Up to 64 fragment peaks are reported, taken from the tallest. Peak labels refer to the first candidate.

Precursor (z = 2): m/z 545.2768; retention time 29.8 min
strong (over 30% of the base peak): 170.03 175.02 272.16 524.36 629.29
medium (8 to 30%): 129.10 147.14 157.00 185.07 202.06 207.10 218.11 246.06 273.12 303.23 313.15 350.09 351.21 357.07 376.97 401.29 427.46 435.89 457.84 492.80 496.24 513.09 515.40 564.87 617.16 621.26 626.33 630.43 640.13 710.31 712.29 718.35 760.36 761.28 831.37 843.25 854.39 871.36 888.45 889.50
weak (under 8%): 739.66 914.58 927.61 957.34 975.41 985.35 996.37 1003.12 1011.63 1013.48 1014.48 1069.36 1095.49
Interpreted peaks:
ion	m/z
y1-H2O	157.00
y1	175.02
b2-NH3	185.07
b2	202.06
b3-NH3	313.15
y3	401.29
y4	515.40
y5	629.29
y5 13C	630.43
y6	760.36
y6 13C	761.28
y7	888.45
y7 13C	889.50
y8-NH3	985.35
Putative IDs:
#1 SNQMNNILR (secure)
Modifications: none
Elemental formula: C43H76N16O15S
Calculated mass: 1088.5397 Da
Explained intensity: 28%
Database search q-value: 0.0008
Neutral mass: 1088.539 Da
Order not fixed by the main ion series: S1-N2

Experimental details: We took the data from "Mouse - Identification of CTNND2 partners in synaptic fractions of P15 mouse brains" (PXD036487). Sample source (organism): Mus musculus. Brain subcellular fractionation gave CHAPS-solubilised synaptic membranes; co-IP used anti-CTNND2 or IgG cross-linked to protein G magnetic beads; on-bead trypsin/LysC digestion; C18 StageTip desalting; LC-MS/MS on an Orbitrap Fusion. Sample conditions: strain: Swiss; material: brain synaptic membrane fraction; time: postnatal day 15. Enzymatic digestion was performed using trypsin. Peptides were fragmented with HCD and the spectra were recorded on Orbitrap Fusion. MS2 resolution: low (0.5 m/z tolerance).